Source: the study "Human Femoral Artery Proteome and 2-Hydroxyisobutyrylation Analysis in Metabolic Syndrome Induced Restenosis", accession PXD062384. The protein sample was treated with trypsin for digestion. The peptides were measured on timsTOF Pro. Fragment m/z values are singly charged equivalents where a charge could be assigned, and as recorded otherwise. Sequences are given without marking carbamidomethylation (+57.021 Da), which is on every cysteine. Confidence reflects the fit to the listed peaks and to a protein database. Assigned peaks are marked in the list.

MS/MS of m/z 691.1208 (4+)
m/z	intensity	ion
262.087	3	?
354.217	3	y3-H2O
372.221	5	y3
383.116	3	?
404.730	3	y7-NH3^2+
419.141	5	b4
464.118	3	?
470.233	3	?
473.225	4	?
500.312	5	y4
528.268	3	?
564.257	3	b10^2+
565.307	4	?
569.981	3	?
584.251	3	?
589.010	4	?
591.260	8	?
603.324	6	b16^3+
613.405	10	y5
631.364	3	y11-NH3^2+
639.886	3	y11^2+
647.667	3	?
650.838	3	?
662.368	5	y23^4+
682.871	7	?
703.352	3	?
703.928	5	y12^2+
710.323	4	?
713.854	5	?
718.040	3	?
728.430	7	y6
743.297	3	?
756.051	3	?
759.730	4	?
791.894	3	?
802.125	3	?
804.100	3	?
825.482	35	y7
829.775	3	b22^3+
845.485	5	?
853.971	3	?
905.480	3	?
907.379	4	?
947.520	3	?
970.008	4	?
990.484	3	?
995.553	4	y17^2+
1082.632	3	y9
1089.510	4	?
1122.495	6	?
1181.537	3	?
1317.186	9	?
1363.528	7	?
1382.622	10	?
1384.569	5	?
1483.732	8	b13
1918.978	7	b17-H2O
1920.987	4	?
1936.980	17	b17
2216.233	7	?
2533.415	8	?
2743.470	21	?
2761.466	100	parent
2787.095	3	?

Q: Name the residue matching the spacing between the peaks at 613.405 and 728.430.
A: The gap equals 115.025 and corresponds to aspartate (D), which has a residue mass of 115.027.

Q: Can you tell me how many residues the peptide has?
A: 24 residues long.

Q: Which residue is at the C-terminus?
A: K, lysine.

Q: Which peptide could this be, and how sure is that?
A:
  DDSTKPKPEEEVKPVKEPDIKPQK | very strong